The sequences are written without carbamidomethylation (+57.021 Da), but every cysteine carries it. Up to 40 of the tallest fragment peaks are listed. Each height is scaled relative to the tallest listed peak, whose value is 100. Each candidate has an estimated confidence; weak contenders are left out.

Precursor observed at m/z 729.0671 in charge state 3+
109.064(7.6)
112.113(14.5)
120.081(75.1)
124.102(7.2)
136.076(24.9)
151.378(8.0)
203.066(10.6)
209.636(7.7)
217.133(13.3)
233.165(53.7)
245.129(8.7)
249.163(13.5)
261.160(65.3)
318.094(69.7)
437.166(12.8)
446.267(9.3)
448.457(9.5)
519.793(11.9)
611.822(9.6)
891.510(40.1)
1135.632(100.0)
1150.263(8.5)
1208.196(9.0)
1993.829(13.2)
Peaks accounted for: y8 891.510, y8^2 446.267, y9^2 519.793, y10 1135.632, b2 203.066, b3 318.094, internal PF-28 217.133, internal FL-28 233.165, internal PF 245.129, internal FL 261.160, imm. F 120.081
Rank 1: SDDFLIFLVPFPAHLAQVR
Estimated confidence: 0.90
Close rivals: nothing close
PTMs: none; Calculated mass: 2184.1732 Da; Precursor mass error: +2.9 ppm; Bond coverage: 5 of 18; Protein: 76K protein (TPE_0631, S5ZKQ0); Protein positions: 644-662

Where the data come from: The protein sample was treated with trypsin for digestion. Data acquired on Q Exactive.